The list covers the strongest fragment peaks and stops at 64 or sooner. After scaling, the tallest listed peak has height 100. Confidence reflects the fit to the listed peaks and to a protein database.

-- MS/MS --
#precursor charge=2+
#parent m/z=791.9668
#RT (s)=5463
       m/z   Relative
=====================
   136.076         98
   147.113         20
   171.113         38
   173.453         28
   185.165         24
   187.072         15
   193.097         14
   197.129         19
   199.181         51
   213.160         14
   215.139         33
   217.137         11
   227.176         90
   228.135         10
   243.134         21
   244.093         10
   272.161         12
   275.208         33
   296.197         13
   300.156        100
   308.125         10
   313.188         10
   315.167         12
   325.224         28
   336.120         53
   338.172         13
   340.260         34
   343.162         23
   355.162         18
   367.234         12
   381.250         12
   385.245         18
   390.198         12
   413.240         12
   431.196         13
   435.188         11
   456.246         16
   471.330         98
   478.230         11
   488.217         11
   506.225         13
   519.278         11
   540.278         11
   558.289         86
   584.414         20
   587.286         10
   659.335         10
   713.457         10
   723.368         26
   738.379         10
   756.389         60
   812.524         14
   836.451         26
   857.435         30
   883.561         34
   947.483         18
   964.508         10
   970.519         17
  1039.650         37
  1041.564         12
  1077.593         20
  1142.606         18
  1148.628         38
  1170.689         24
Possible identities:
* IGEIMGVAVEIPVKK (99%)
Monoisotopic mass: 1581.9164 Da
Error: +1.7 ppm
Bond coverage: 11 of 14
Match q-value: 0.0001
Taxon: Fusobacterium nucleatum
Observed mass: 1581.919 Da
Residues whose order the peaks leave open: I1-G2, G6-V7, P12-V13
Fragment matches: 300.156 = b(3) | 471.330 = y(4) | 171.113 = b(2) | 1039.650 = y(10) | 883.561 = y(8) | 275.208 = y(2) | 325.224 = internal PVK | 1170.689 = y(11) | 584.414 = y(5) | 147.113 = y(1) | 385.245 = a(4) | 812.524 = y(7) | 431.196 = internal GEIM | 272.161 = a(3) | 413.240 = b(4) | 713.457 = y(6) | 228.135 = internal GVA
Probably mixed in: DGYVALQLGFDEKK (2+, m/z 791.91): 336.120 = b(3) | 435.188 = b(4) | 506.225 = b(5) | 519.278 = y(4) | 723.368 = y(6) | 836.451 = y(7) | 964.508 = y(8) | 1077.593 = y(9) | 1148.628 = y(10)

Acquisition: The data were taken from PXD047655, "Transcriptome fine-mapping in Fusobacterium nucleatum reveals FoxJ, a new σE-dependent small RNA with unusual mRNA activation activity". This one is from Fusobacterium nucleatum subsp. nucleatum ATCC 23726. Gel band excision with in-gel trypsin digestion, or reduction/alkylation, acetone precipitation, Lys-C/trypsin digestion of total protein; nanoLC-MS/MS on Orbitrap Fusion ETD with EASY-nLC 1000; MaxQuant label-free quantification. Conditions of this sample: strain: ATCC 23726; material: cells; genome: NZ_CP028109.1. The digesting enzyme was trypsin. MS/MS on Orbitrap Fusion, fragmentation by HCD.